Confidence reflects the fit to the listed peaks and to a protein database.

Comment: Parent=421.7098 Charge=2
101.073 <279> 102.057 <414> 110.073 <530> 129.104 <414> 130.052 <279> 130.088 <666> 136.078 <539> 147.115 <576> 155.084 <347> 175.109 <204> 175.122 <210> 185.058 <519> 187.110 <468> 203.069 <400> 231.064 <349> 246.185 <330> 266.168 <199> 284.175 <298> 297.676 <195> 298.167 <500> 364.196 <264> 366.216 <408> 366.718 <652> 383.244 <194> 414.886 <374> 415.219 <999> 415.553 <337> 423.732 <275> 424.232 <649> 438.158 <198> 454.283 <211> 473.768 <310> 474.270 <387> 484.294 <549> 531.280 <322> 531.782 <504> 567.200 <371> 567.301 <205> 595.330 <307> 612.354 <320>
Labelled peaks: 101.073 [Imm-Q]; 110.073 [Imm-H]; 129.104 [y1-H2O]; 130.088 [y1-NH3]; 147.115 [y1]; 203.069 [a2]; 231.064 [b2]; 246.185 [y2]; 297.676 [y5-H2O²⁺]; 298.167 [y5-NH3²⁺]; 364.196 [y6²⁺]; 366.216 [y3-NH3]; 383.244 [y3]; 484.294 [y4]; 595.330 [y5-NH3]; 612.354 [y5]
Interpretation: DDQTHVK - very high, 99%
PTMs: none; Theoretical neutral mass: 841.3930 Da; Bonds covered: 6 of 6; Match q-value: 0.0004; Protein match: Aldehyde-alcohol dehydrogenase (adhE, A0AB35G039); Specificity: one end was not made by the enzyme; Order not shown by the fragments: none

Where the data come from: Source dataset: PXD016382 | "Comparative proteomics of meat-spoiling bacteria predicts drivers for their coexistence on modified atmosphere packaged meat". Sample details: material: bacterial cells; medium: meat simulation medium; time: exponential growth phase. Proteolytic enzyme: trypsin. The spectra come from Q Exactive HF-X, and fragmentation was by HCD.